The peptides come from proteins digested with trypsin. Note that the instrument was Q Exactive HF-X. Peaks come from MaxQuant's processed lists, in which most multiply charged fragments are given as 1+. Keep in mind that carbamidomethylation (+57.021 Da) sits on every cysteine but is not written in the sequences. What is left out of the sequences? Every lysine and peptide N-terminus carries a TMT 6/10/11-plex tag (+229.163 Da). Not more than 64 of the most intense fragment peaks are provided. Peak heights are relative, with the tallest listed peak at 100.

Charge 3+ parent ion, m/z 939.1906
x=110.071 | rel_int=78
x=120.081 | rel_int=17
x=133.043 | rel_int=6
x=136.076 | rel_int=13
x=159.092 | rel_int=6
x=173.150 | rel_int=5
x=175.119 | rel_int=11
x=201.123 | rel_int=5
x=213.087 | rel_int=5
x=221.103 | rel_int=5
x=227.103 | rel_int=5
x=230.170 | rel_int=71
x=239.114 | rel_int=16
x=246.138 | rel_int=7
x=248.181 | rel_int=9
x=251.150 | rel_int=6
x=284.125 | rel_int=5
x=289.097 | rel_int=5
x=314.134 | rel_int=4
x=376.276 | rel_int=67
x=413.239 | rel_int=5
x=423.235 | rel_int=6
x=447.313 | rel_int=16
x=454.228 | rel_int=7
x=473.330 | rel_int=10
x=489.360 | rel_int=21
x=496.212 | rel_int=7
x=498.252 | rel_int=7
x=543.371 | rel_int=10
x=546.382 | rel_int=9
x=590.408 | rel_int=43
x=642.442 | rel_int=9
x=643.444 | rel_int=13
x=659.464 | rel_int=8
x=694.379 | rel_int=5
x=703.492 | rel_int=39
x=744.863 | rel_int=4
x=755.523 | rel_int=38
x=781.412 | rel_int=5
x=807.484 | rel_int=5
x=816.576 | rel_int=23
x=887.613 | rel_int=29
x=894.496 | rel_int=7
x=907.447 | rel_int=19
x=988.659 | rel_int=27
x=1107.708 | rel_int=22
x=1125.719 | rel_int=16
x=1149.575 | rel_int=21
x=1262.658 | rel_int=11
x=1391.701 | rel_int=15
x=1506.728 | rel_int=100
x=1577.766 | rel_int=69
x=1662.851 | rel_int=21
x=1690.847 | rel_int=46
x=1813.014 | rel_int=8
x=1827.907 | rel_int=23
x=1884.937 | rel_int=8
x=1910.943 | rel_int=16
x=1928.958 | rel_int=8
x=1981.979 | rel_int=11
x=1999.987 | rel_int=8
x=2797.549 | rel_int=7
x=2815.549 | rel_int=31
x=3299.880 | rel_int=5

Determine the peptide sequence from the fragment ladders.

The precursor's neutral mass is 2814.550 Da, given m/z 939.1906 and charge 3+.

In the y series, reading runs from the C-terminus and begins at water plus a proton (19.018):
y1 376.276: +357.258 = K(+229.16)
y2 489.360: +113.084 = L/I
y3 590.408: +101.048 = T
y4 703.492: +113.084 = L/I
y5 816.576: +113.084 = L/I
y6 887.613: +71.037 = A
y7 988.659: +101.046 = T
y8 1125.719: +137.060 = H
Whole peptide (MH+) minus the last y ion: 1689.84 = a gap of unknown composition

b-ion ladder, read starting at the N-terminus, from a single proton (1.007):
b(n) 907.447: +906.440 = a gap of unknown composition
b(n) 1149.575: +242.128 = a gap consistent with E + L/I
b(n) 1262.658: +113.083 = L/I
b(n) 1391.701: +129.043 = E
b(n) 1506.728: +115.027 = D
b(n) 1577.766: +71.038 = A
b(n) 1690.847: +113.081 = L/I
b(n) 1827.907: +137.060 = H
b(n) 1928.958: +101.051 = T
b(n) 1999.987: +71.029 = A

The steps fix [gap 906.440][gap 242.128]LEDALHTALLTLK, where a mass stands for residues that they leave open. Leu and Ile weigh the same, so both are written L.

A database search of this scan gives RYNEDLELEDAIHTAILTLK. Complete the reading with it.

906.440 Da is [TMT6plex]-RYNED, whose residues add up to 906.440.
242.128 Da is LE, whose residues add up to 242.127.
Peptide mass: 2814.553 Da (calculated).

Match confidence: confident
What each peak is: 376.276 y1; 489.360 y2; 590.408 y3; 703.492 y4; 816.576 y5; 887.613 y6; 988.659 y7; 1125.719 y8; 907.447 b5; 454.228 b5(2+); 1149.575 b7; 1262.658 b8; 1391.701 b9; 1506.728 b10; 1577.766 b11; 1690.847 b12; 1827.907 b13; 1928.958 b14; 1999.987 b15; 1107.708 y8-H2O; 744.863 b10-H2O(2+); 1910.943 b14-H2O; 1981.979 b15-H2O; 1662.851 a12; 2815.549 p; 221.103 HT-H2O internal; 239.114 HT internal; 251.150 IH internal; 423.235 AIHT internal; 110.071 H immonium; 136.076 Y immonium; 230.170 whole tag